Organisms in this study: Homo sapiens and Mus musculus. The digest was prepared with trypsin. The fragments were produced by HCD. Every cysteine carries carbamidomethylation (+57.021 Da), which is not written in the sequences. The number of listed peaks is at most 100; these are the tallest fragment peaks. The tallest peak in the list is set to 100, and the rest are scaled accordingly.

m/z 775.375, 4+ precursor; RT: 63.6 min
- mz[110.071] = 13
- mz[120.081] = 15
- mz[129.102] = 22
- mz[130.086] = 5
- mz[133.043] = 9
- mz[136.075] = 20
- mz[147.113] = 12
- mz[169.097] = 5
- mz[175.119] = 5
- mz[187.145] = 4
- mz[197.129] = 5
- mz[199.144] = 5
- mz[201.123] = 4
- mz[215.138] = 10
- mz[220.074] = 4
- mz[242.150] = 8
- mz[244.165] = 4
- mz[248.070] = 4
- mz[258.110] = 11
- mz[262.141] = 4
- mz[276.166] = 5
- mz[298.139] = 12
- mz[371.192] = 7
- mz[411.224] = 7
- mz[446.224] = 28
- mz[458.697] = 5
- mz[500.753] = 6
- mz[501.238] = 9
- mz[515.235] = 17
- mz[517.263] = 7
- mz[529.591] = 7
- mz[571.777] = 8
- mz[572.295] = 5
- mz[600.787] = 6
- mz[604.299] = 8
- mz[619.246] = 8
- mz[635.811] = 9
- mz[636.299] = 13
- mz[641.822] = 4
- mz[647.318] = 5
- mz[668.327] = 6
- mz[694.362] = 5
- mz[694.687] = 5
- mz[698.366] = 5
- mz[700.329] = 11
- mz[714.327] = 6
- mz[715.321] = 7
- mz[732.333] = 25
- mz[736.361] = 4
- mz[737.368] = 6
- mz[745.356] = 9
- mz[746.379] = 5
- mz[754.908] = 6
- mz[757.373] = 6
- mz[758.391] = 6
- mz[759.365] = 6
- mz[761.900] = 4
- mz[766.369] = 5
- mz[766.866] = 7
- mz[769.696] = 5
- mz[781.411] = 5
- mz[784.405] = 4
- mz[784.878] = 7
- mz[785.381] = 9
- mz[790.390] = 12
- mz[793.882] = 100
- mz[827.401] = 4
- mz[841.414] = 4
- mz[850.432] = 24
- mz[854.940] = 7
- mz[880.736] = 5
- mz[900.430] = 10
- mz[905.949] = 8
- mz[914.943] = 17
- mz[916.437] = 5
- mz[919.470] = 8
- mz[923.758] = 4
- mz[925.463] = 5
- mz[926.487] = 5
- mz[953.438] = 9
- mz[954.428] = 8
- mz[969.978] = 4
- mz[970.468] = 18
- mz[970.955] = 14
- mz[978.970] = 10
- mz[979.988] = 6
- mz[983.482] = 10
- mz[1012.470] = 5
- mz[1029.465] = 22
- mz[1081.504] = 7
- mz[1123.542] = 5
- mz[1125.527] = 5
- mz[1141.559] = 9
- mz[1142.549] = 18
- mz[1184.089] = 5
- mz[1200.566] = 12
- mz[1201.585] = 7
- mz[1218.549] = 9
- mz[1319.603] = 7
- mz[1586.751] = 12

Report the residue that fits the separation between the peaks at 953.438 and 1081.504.
The gap amounts to 128.066; the matching residue is glutamine (Q) at residue mass 128.059.

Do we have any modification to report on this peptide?
No modifications to list.

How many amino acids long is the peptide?
27 residues.

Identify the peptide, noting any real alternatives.
CSENKLPAELQELPGLTHQYWSAPSDK (0.99)

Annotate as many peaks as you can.
147.113,y1
262.141,y2
446.224,y4
517.263,y5
604.299,y6
953.438,y8
1081.504,y9
1218.549,y10
1319.603,y11
745.356,y13^2
1586.751,y14
793.882,y14^2
529.591,y14^3
850.432,y15^2
914.943,y16^2
978.970,y17^2
757.373,y20^3
1184.089,y21^2
248.070,b2
619.246,b5
732.333,b6
900.430,b8
1029.465,b9
515.235,b9^2
1142.549,b10
571.777,b10^2
635.811,b11^2
700.329,b12^2
129.102,y1-H2O
130.086,y1-NH3
736.361,y13-H2O^2
784.878,y14-H2O^2
785.381,y14-NH3^2
841.414,y15-H2O^2
905.949,y16-H2O^2
969.978,y17-H2O^2
970.468,y17-NH3^2
714.327,b6-H2O
1125.527,b10-NH3
133.043,a1
220.074,a2
169.097,internal PA
187.145,internal LT-CO
197.129,internal LT-H2O
215.138,internal LT
242.150,internal LQ
258.110,internal QE
298.139,internal PAE
371.192,internal ELQ
411.224,internal LPAE
668.327,internal PAELQE
110.071,immonium H
136.075,immonium Y

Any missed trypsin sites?
Missed cleavages: 1; C-terminal to K5.